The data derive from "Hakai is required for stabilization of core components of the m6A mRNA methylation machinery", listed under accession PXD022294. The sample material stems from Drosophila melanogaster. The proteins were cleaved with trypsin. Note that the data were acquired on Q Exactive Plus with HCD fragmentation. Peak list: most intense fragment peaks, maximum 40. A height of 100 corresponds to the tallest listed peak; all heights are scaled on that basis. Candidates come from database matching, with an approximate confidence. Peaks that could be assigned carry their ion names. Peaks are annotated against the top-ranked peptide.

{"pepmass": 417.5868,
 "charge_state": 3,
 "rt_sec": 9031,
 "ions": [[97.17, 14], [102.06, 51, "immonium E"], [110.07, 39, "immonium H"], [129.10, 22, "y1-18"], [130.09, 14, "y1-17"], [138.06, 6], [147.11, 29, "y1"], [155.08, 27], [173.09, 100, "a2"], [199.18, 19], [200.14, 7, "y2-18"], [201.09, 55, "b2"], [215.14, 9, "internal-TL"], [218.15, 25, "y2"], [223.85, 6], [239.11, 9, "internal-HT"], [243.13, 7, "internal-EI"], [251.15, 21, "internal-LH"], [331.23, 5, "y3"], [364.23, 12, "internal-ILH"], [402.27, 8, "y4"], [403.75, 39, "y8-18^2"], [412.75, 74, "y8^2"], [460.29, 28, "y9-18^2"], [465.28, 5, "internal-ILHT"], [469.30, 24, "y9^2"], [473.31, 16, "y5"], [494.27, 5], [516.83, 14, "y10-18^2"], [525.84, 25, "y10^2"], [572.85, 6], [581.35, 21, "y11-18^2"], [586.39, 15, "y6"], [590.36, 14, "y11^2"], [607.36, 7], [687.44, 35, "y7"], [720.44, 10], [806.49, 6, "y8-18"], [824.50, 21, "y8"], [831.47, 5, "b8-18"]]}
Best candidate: AEILHTLAALAK
Match confidence: 99%
Mods: none | Chemical formula: C57H99N15O16 | Theoretical neutral mass: 1249.7394 Da | Backbone bonds with an ion: 11 of 11 | Taxon: Drosophila melanogaster | Observed mass: 1249.739 Da | Residues whose order the peaks leave open: none